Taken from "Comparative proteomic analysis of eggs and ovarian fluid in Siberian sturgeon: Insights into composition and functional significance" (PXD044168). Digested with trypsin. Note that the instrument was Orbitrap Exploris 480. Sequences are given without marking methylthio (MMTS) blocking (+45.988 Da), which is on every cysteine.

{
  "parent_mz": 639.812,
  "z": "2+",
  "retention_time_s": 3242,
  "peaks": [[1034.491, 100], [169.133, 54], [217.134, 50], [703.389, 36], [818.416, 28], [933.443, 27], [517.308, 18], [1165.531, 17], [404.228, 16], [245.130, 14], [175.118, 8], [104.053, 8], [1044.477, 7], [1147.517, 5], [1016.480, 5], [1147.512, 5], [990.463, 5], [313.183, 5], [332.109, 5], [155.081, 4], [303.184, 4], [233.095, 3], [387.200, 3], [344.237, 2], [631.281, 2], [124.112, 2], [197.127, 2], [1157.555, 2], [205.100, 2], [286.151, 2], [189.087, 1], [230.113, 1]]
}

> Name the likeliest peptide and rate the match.
LMTDDWLTQR
Confidence: 99%

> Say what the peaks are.
y1 (175.118); y3 (404.228); y4 (517.308); y5 (703.389); y6 (818.416); y7 (933.443); y8 (1034.491); y9 (1165.531); b2 (245.130); y2-NH3 (286.151); y3-NH3 (387.200); y8-H2O (1016.480); y9-H2O (1147.517); a2 (217.134); internal MT-CO (205.100); internal TQ (230.113); internal MT (233.095); internal TDD (332.109); M immonium (104.053)

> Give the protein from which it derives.
Zona pellucida sperm-binding protein 3 (EOD39_21520, A0A444USF6, Acipenser ruthenus), residues 209 to 218 (other genes whose proteins hold it: 4).

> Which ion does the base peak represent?
m/z 1034.491 is labelled y8, which refers to the last 8 residues (TDDWLTQR), charge 1+.

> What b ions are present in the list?
b2.